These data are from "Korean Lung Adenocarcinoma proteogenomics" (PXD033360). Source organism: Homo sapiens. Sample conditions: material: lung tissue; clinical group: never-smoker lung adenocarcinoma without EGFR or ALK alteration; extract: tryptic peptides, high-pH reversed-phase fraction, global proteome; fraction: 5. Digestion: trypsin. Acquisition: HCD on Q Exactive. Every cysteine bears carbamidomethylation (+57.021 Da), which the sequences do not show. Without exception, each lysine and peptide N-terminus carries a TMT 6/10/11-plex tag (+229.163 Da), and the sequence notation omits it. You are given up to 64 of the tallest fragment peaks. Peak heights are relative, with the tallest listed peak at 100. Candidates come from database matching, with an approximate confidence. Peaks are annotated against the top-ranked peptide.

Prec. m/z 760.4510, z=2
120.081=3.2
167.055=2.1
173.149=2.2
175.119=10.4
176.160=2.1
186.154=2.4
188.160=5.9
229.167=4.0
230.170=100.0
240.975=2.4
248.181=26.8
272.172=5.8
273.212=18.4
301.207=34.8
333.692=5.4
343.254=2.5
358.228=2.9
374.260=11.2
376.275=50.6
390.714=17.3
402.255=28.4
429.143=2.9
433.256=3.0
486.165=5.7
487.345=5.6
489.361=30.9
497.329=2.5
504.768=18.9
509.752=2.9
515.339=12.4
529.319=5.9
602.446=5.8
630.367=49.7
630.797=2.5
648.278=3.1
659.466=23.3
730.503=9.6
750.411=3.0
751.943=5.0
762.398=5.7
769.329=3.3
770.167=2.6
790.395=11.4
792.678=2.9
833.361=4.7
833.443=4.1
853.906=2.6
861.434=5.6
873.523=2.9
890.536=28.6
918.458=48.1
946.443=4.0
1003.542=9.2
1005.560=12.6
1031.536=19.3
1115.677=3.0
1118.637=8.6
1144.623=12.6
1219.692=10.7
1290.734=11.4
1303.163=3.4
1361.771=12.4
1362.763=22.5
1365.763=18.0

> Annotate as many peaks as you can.
376.275 -> y1, 489.361 -> y2, 602.446 -> y3, 659.466 -> y4, 730.503 -> y5, 890.536 -> y6, 1005.560 -> y7, 1118.637 -> y8, 1219.692 -> y9, 301.207 -> b1, 402.255 -> b2, 515.339 -> b3, 630.367 -> b4, 790.395 -> b5, 861.434 -> b6, 918.458 -> b7, 1031.536 -> b8, 1144.623 -> b9, 497.329 -> b3-H2O, 273.212 -> a1, 374.260 -> a2, 487.345 -> a3, 762.398 -> a5, 833.443 -> a6, 1003.542 -> a8, 751.943 -> p-NH3(2+), 230.170 -> whole tag

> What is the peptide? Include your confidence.
ATIDCAGILK (confidence 0.99)